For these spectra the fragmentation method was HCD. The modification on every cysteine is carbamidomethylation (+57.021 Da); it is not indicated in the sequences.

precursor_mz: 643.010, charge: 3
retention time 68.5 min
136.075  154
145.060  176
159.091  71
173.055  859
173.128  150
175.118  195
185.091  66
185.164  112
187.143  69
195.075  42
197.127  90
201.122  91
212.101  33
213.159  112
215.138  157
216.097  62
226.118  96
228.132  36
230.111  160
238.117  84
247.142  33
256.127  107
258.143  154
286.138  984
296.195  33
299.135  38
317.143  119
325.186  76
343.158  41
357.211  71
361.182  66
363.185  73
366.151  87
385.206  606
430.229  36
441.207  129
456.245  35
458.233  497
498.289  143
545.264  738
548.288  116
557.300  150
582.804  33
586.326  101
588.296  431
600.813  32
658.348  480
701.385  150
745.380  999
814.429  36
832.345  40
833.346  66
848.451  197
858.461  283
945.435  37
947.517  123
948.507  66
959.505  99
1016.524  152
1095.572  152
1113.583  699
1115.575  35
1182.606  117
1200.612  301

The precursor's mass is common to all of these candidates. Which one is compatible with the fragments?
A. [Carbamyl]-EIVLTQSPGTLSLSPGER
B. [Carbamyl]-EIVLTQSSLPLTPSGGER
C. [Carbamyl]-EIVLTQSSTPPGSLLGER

[Carbamyl]-EIVLTQSPGTLSLSPGER, labeled A.

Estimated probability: 99%
What each peak is:
175.118 → y1
361.182 → y3
458.233 → y4
545.264 → y5
658.348 → y6
745.380 → y7
858.461 → y8
959.505 → y9
1016.524 → y10
1113.583 → y11
557.300 → y11 2+
1200.612 → y12
600.813 → y12 2+
173.055 → b1
286.138 → b2
385.206 → b3
498.289 → b4
814.429 → b7
441.207 → y4-NH3
1095.572 → y11-H2O
548.288 → y11-H2O 2+
1182.606 → y12-H2O
145.060 → a1
258.143 → a2
357.211 → a3
173.128 → internal-LS-CO
185.091 → internal-SP
185.164 → internal-IV-CO
187.143 → internal-LT-CO
197.127 → internal-LT-H2O
201.122 → internal-LS
212.101 → internal-TQ-H2O
213.159 → internal-IV
215.138 → internal-LT
216.097 → internal-QS
230.111 → internal-TQ
238.117 → internal-PGT-H2O
256.127 → internal-PGT
299.135 → internal-TQS-H2O
317.143 → internal-TQS
343.158 → internal-SPGT
430.229 → internal-LTQS
456.245 → internal-PGTLS